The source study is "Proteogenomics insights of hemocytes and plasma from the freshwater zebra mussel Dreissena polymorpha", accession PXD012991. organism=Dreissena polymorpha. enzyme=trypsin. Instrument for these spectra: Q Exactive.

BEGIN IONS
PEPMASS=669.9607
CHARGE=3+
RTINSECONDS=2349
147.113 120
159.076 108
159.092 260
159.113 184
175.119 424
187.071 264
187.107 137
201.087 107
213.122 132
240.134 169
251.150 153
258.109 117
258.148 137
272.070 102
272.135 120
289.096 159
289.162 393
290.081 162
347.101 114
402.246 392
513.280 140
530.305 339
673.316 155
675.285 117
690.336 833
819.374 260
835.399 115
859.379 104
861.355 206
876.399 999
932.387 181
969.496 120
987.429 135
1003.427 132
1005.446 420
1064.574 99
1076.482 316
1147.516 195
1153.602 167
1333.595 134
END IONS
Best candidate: AEGC(cam)EKWAAEGEC(cam)QINR (confidence 75%)
Fragment assignments: 175.12: y1, 289.16: y2, 402.25: y3, 530.31: y4, 690.34: y5, 819.37: y6, 876.40: y7, 1005.45: y8, 1076.48: y9, 1147.52: y10, 1333.60: y11, 201.09: b2, 258.11: b3, 861.36: b7, 932.39: b8, 1003.43: b9, 272.14: y2-NH3, 513.28: y4-NH3, 859.38: y7-NH3, 987.43: y8-H2O, 159.08: int EG-CO, 187.07: int EG, 272.07: int C(cam)E-H2O, 289.10: int C(cam)Q, 290.08: int C(cam)E, 347.10: int EGC(cam), 159.09: W immonium